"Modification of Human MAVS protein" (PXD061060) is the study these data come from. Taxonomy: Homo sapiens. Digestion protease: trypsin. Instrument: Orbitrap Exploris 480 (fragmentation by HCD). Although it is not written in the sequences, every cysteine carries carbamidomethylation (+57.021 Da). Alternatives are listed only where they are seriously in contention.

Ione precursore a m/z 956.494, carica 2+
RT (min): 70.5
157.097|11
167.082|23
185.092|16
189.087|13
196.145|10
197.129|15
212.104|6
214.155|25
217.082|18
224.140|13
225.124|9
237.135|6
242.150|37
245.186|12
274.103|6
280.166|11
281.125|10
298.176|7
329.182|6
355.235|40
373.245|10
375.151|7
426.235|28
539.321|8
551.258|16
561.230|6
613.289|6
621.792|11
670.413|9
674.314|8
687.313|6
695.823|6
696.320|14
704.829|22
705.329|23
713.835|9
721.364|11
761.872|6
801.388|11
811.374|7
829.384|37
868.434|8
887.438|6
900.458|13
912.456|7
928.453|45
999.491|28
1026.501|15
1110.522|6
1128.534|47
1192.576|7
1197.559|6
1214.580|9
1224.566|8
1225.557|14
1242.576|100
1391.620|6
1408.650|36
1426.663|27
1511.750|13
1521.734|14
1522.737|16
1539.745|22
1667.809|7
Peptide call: SEGTFGIHVAENPSIQLL 0.99
Formula: C85H134N22O28; Calculated mass: 1910.9738 Da; Explained intensity: 83%; Protein match: Mitochondrial antiviral-signaling protein (MAVS, Q7Z434); Location: 462-479; Residues whose order the peaks leave open: S1-E2, F5-H8, P13-S14
Peak identities:
- y2 +LL, 245.186
- y3 +Q, 373.245
- y6 +PSI, 670.413
- b2 +SE, 217.082
- b3 +G, 274.103
- b4 +T, 375.151
- b8, 829.384
- b9 +V, 928.453
- b10 +A, 999.491
- b11 +E, 1128.534
- b12 +N, 1242.576
- b12^2, 621.792
- b14 +PS, 1426.663
- b14^2, 713.835
- b15 +I, 1539.745
- b16 +Q, 1667.809
- y3-18, 355.235
- b6-18, 561.230
- b7-18, 674.314
- b8-18, 811.374
- b11-18, 1110.522
- b12-18, 1224.566
- b12-17, 1225.557
- b14-18, 1408.650
- b14-18^2, 704.829
- b15-18, 1521.734
- a2, 189.087
- a8, 801.388
- a9, 900.458
- a12, 1214.580
- a15, 1511.750
- PS-28 internal, 157.097
- PS-18 internal, 167.082
- PS internal, 185.092
- NP internal, 212.104
- IQ-28 internal, 214.155
- HV internal, 237.135
- IQ internal, 242.150
- PSI-18 internal, 280.166
- PSI internal, 298.176
- SIQ internal, 329.182
- PSIQ internal, 426.235
- PSIQL internal, 539.321
- b14-18^2 M+1, 705.329
- b15-18 M+1, 1522.737